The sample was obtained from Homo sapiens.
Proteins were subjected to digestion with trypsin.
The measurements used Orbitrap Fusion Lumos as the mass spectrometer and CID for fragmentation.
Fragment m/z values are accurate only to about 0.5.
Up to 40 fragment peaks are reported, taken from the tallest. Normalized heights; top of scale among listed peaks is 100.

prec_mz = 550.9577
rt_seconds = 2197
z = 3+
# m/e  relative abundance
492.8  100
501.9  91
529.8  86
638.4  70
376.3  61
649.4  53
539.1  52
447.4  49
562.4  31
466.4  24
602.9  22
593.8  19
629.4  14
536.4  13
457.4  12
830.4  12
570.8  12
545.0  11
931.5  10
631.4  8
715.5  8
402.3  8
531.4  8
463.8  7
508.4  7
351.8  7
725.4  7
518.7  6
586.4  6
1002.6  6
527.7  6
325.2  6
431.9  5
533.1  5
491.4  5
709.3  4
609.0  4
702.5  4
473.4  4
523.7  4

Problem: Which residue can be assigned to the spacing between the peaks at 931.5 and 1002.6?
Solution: For a gap of 71.1, the match is alanine (A), with residue mass 71.0.

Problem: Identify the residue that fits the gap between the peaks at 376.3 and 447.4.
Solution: The two peaks differ by 71.1; this matches alanine (A), residue mass 71.0.

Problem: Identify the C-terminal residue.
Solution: K, lysine.

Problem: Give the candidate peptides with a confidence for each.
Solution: [+229.1629]-QDIEDTASDAK[+229.1629], 0.99

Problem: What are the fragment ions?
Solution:
m/z 492.8: b7-H2O 2+
m/z 501.9: b7 2+
m/z 638.4: b10 2+
m/z 376.3: y1
m/z 649.4: y4
m/z 447.4: y2
m/z 562.4: y3
m/z 466.4: b6 2+
m/z 602.9: b9 2+
m/z 593.8: b9-H2O 2+
m/z 629.4: b10-H2O 2+
m/z 536.4: b8-H2O 2+
m/z 457.4: b6-H2O 2+
m/z 830.4: b5
m/z 545.0: parent-H2O 3+
m/z 931.5: b6
m/z 631.4: y4-H2O
m/z 715.5: b4
m/z 402.3: y6-H2O 2+
m/z 351.8: y5-H2O 2+
m/z 586.4: b3
m/z 1002.6: b7
m/z 325.2: y4 2+
m/z 702.5: y5-H2O
m/z 473.4: b2